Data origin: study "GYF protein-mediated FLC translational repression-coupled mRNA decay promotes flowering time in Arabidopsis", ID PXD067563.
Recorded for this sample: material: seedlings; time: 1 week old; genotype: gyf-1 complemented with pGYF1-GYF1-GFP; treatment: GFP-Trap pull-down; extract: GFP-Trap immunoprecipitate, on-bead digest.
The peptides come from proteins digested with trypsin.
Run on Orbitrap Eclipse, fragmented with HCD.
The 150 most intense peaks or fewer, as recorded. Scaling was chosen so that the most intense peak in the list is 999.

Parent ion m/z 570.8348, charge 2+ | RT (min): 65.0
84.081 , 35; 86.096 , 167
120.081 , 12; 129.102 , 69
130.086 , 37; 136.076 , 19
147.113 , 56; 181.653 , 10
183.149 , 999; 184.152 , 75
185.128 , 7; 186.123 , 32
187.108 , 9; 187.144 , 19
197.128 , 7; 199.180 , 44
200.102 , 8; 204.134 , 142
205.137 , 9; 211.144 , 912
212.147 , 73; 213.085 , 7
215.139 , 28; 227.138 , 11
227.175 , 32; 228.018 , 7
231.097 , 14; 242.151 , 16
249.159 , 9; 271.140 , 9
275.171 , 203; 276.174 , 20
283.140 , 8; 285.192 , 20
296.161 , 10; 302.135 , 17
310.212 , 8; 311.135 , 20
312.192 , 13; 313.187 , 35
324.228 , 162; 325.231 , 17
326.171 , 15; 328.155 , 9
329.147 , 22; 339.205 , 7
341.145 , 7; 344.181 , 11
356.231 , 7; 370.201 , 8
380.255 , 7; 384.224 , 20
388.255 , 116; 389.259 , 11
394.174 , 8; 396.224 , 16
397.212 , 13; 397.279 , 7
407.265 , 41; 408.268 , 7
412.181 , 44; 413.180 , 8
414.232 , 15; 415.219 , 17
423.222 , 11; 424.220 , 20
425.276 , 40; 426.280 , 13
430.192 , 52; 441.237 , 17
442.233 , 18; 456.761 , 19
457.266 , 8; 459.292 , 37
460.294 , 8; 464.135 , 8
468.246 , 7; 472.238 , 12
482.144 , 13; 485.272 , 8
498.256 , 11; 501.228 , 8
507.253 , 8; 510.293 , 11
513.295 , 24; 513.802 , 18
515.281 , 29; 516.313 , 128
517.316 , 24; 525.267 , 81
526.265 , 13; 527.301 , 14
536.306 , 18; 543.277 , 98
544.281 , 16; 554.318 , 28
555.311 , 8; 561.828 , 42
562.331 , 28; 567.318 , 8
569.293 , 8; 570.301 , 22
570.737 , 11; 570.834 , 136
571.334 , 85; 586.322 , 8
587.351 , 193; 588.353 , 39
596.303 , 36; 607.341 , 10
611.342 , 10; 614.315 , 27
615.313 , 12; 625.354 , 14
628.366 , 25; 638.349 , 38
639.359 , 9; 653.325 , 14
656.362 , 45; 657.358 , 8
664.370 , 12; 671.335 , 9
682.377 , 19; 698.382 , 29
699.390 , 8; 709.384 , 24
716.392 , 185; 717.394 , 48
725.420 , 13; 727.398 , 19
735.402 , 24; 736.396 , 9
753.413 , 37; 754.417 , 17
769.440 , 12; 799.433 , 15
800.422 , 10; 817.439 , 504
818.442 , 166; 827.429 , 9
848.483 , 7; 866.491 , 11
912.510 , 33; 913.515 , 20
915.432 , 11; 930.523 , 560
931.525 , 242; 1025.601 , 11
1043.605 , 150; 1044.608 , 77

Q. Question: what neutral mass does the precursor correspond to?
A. 1139.655 Da, where the mass equals 2 times (m/z − 1.00728).

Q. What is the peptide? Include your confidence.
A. PLLTEAGAIAGK - 99%

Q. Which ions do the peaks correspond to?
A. {"84.081": "imm K-NH3", "86.096": "imm L/I", "129.102": "y1-H2O", "130.086": "y1-NH3", "147.113": "y1", "183.149": "a2", "184.152": "a2 isotope", "185.128": "internal AI", "186.123": "y2-H2O", "187.108": "y2-NH3", "187.144": "internal LT-CO", "197.128": "internal LT-H2O", "199.180": "internal LL-CO", "200.102": "internal AGA", "204.134": "y2", "205.137": "y2 isotope", "211.144": "b2", "212.147": "b2 isotope", "213.085": "internal TE-H2O", "215.139": "internal LT", "227.175": "internal LL", "231.097": "internal TE", "242.151": "internal GAI", "275.171": "y3", "276.174": "y3 isotope", "302.135": "internal TEA", "313.187": "internal AGAI", "324.228": "b3", "325.231": "b3 isotope", "326.171": "internal LTE-H2O", "329.147": "internal EAGA", "344.181": "internal LTE", "388.255": "y4", "389.259": "y4 isotope", "397.279": "a4", "407.265": "b4-H2O", "408.268": "b4-H2O isotope", "415.219": "internal LTEA", "425.276": "b4", "426.280": "b4 isotope", "456.761": "y10-H2O^2+", "457.266": "internal LLTE", "459.292": "y5", "460.294": "y5 isotope", "516.313": "y6", "517.316": "y6 isotope", "536.306": "b5-H2O", "554.318": "b5", "561.828": "p-H2O^2+", "562.331": "p-H2O^2+ isotope", "570.834": "p^2+", "571.334": "p^2+ isotope", "587.351": "y7", "588.353": "y7 isotope", "607.341": "b6-H2O", "625.354": "b6", "664.370": "b7-H2O", "682.377": "b7", "698.382": "y8-H2O", "699.390": "y8-H2O isotope", "716.392": "y8", "717.394": "y8 isotope", "725.420": "a8", "735.402": "b8-H2O", "753.413": "b8", "754.417": "b8 isotope", "799.433": "y9-H2O", "817.439": "y9", "818.442": "y9 isotope", "848.483": "b9-H2O", "866.491": "b9", "912.510": "y10-H2O", "913.515": "y10-H2O isotope", "930.523": "y10", "931.525": "y10 isotope", "1025.601": "y11-H2O", "1043.605": "y11", "1044.608": "y11 isotope"}

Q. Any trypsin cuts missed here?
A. No missed sites.

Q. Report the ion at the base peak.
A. The identity of the m/z 183.149 peak is a2: the first 2 residues (PL), charge 1+, minus CO.